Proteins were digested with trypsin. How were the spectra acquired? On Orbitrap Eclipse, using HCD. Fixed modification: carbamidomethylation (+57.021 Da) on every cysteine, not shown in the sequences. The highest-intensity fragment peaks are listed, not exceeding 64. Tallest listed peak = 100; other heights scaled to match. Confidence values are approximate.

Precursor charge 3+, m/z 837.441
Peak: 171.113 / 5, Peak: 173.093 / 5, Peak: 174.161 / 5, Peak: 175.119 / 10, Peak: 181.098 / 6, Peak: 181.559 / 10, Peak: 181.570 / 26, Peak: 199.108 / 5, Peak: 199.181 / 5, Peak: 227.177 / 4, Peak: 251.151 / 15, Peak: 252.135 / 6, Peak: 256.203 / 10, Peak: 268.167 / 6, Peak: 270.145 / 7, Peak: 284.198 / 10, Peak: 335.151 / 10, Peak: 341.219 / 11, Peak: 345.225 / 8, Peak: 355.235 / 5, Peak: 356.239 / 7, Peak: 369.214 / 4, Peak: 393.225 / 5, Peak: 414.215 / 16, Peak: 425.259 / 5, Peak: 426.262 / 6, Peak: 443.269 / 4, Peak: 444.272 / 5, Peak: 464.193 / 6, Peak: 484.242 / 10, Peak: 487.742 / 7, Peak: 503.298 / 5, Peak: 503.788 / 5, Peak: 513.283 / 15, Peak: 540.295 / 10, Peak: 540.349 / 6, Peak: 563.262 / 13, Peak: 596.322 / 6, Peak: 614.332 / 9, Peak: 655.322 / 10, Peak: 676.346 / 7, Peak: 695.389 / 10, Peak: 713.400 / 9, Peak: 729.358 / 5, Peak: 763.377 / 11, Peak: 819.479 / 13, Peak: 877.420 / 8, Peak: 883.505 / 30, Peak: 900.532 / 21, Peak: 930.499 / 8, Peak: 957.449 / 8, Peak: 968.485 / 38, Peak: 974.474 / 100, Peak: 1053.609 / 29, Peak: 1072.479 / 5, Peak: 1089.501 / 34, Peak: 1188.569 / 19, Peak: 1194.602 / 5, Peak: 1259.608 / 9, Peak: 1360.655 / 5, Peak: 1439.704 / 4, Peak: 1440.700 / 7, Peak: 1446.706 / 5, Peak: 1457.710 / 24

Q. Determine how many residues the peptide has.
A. The peptide has 21 residues.

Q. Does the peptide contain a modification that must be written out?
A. Yes, it has acetylation on K7 and acetylation on K8.

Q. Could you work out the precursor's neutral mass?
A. Take the m/z, subtract 1.00728, multiply what remains by 3, and you get 2509.301 Da.

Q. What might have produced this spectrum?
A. LHYVTVK[+42.0106]K[+42.0106]PTAVDPNSIVECR - high

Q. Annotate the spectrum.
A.
m/z 974.474: y8
m/z 1089.501: y9
m/z 883.505: b7
m/z 1053.609: b8
m/z 1457.710: y13
m/z 1188.569: y10
m/z 414.215: b3
m/z 513.283: b4
m/z 251.151: b2
m/z 563.262: y4
m/z 763.377: y6
m/z 341.219: internal-K[+42.0106]K[+42.0106]
m/z 175.119: y1
m/z 484.242: internal-PTAVD
m/z 335.151: y2
m/z 695.389: b6-H2O
m/z 713.400: b6
m/z 1259.608: y11
m/z 614.332: b5
m/z 877.420: y7
m/z 957.449: y8-NH3
m/z 1440.700: y13-H2O 13C
m/z 270.145: internal-PTA
m/z 487.742: y8^2
m/z 676.346: y5
m/z 252.135: internal-PTA-H2O
m/z 181.098: internal-PT-H2O
m/z 596.322: b5-H2O
m/z 268.167: internal-K[+42.0106]P
m/z 464.193: y3
m/z 1360.655: y12
m/z 171.113: internal-AV
m/z 729.358: y13^2
m/z 173.093: internal-TA
m/z 1072.479: y9-NH3
m/z 199.108: internal-PT
m/z 369.214: internal-K[+42.0106]PT
m/z 1439.704: y13-H2O

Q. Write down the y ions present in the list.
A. y1, y2, y3, y4, y5, y6, y7, y8, y9, y10, y11, y12 and y13.

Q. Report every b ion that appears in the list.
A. b2, b3, b4, b5, b6, b7 and b8.

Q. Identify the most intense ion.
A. That's y8 at m/z 974.474, in other words the last 8 residues (PNSIVECR), charge 1+.